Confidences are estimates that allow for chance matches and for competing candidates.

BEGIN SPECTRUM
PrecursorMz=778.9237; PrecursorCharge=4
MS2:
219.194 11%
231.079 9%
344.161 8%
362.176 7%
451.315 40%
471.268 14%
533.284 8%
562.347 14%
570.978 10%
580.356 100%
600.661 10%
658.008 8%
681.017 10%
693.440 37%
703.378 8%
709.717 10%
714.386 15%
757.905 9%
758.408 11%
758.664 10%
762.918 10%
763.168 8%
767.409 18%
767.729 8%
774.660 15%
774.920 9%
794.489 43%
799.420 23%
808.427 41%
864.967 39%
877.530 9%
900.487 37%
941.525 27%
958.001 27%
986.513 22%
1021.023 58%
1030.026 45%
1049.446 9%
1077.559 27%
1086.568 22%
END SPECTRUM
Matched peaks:
m/z 451.32: y1
m/z 580.36: y2
m/z 693.44: y3
m/z 794.49: y4
m/z 941.53: y5
m/z 471.27: y5++
m/z 714.39: b7++
m/z 757.91: b8++
m/z 808.43: b9++
m/z 864.97: b10++
m/z 900.49: b11++
m/z 958.00: b12++
m/z 986.51: b13++
m/z 1030.03: b14++
m/z 1086.57: b15++
m/z 562.35: y2-H2O
m/z 877.53: y5-CH4SO
m/z 799.42: b9-H2O++
m/z 1021.02: b14-H2O++
m/z 1077.56: b15-H2O++
m/z 762.92: prec-CH4SO++++
m/z 774.66: prec-NH3++++
m/z 758.41: b8++ 13C
m/z 763.17: prec-CH4SO++++ 13C
Sequence: [+304.2054]-K[+304.2054]GQFNEDSTLADGSLM[+15.9949]TIEK[+304.2054]
How sure: secure, 99%
Bonds covered: 13 of 19; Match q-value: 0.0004; Species: Phaeodactylum tricornutum; Measured neutral mass: 3111.666 Da; Order not fixed by the main ion series: K1-D7

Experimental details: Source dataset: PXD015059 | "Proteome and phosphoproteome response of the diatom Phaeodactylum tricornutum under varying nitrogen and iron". Derived from Phaeodactylum tricornutum. Peptides were generated by digestion with trypsin. The mass spectrometer was LTQ Orbitrap Velos.